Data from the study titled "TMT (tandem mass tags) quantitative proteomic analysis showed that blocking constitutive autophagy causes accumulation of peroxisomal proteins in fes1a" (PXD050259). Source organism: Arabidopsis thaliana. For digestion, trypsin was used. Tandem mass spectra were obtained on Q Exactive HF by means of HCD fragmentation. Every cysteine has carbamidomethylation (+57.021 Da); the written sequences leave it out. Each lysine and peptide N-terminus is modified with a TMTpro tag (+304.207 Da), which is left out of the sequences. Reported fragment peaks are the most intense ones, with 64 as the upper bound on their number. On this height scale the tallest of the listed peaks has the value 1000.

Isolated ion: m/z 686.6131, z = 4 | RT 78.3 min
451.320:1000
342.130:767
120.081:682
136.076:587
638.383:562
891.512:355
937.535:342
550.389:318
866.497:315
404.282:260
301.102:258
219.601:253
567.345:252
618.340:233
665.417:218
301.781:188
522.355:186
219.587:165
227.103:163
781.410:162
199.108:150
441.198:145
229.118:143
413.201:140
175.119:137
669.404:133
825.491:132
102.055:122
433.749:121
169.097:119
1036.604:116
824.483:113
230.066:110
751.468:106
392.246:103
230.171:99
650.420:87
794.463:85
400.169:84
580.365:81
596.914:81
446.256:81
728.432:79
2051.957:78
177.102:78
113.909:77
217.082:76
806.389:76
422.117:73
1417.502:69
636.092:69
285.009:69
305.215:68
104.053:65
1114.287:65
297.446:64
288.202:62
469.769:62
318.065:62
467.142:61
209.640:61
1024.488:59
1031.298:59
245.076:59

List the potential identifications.
VYALDAVFDNPEDVPEDVK (99%)

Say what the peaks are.
ion	m/z
y1	451.320
internal PED	342.130
imm. F	120.081
imm. Y	136.076
b3	638.383
y5	891.512
b6	937.535
y2	550.389
b5	866.497
b1	404.282
b2	567.345
y3	665.417
internal PE	227.103
internal PE-CO	199.108
internal PEDV	441.198
internal LD	229.118
imm. E	102.055
b7	1036.604
b4	751.468
y4	794.463
y5^2	446.256
internal ED-CO	217.082
cleaved tag	305.215
internal ED	245.076

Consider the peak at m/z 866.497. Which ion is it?
Ion b5 is the peak at m/z 866.497: the first 5 residues (VYALD), charge 1+.

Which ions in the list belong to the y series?
y1, y2, y3, y4 and y5.

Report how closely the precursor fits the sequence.
The deviation from the calculated m/z of 686.6135 is -0.6 ppm.

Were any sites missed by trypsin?
No missed cleavages.